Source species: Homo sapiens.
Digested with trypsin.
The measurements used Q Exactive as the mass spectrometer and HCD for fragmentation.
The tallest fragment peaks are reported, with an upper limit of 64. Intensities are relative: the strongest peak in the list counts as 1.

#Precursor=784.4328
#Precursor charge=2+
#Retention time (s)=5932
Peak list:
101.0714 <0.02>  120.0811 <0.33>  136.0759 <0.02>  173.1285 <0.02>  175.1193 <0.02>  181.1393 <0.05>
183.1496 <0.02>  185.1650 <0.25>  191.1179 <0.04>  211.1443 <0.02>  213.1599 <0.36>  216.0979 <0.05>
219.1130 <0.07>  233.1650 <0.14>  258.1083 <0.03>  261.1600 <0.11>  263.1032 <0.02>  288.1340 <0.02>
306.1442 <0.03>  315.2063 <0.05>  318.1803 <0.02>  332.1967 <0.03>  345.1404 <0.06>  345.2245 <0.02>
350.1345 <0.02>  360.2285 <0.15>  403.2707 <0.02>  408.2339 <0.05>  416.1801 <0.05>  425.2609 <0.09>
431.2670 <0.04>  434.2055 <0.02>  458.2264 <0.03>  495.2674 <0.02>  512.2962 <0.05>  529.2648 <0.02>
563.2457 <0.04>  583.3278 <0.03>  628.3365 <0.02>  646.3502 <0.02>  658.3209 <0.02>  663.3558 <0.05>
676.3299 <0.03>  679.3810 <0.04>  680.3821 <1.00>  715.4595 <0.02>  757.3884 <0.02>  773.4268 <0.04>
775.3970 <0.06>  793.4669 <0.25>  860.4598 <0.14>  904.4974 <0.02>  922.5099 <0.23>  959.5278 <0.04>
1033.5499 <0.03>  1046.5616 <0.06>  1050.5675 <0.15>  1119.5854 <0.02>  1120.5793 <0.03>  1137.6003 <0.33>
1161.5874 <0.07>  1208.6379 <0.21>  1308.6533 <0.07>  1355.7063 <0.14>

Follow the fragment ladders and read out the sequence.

Precursor m/z 784.4328, charge 2+, neutral mass 1566.851 Da.

y ladder, read from the C-terminal end, beginning with water plus a proton (19.018):
y1 181.1393: +162.1215 = R(+6.02)
y3 425.2609: +244.1216 = a gap that may be F + P, or L/I + M (this step gives no order)
y4 512.2962: +87.0353 = S
y5 583.3278: +71.0316 = A
y6 680.3821: +97.0543 = P
y7 793.4669: +113.0848 = L/I
y8 922.5099: +129.0430 = E
y9 1050.5675: +128.0576 = Q
y10 1137.6003: +87.0328 = S
y11 1208.6379: +71.0376 = A
y12 1355.7063: +147.0684 = F
Step from the final y ion to the whole peptide (MH+): 212.15 = a gap that may be L/I + V (this step gives no order)

b series, N-terminal residue first, counted from a proton (1.007):
b2 213.1599: +212.1526 = a gap that may be L/I + V (this step gives no order)
b3 360.2285: +147.0686 = F
b4 431.2670: +71.0385 = A
b6 646.3502: +215.0832 = a gap that may be N + T, or Q + S (this step gives no order)
b7 775.3970: +129.0468 = E

So far the sequence reads [212.1526]FASQELPAS[244.1216]R[Label:13C(6)], with masses in place of the unread parts. Read L as L or I.

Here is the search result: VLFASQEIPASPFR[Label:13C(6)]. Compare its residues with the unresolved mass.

- VL: calculated 212.152, observed 212.1526
- PF: calculated 244.121, observed 244.1216
Its calculated mass is 1566.850 Da, and the precursor gives 1566.851.

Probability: 99%
Ions assigned: 101.0714 -> imm(Q); 120.0811 -> imm(F); 181.1393 -> y1; 183.1496 -> int IP-CO; 185.1650 -> a2; 191.1179 -> int FA-CO; 211.1443 -> int IP; 213.1599 -> b2; 216.0979 -> int SQ; 219.1130 -> int FA; 233.1650 -> int LF-CO; 258.1083 -> int QE; 261.1600 -> int LF; 288.1340 -> int FAS-H2O; 306.1442 -> int FAS; 332.1967 -> int LFA; 345.1404 -> int SQE; 360.2285 -> b3; 403.2707 -> a4; 408.2339 -> y3-NH3; 416.1801 -> int ASQE; 425.2609 -> y3; 431.2670 -> b4; 434.2055 -> int FASQ; 458.2264 -> int SQEI; 495.2674 -> y4-NH3; 512.2962 -> y4; 583.3278 -> y5; 646.3502 -> b6; 663.3558 -> y6-NH3; 680.3821 -> y6; 757.3884 -> b7-H2O; 775.3970 -> b7; 793.4669 -> y7; 904.4974 -> y8-H2O; 922.5099 -> y8; 1033.5499 -> y9-NH3; 1050.5675 -> y9; 1119.5854 -> y10-H2O; 1120.5793 -> y10-NH3; 1137.6003 -> y10; 1208.6379 -> y11; 1355.7063 -> y12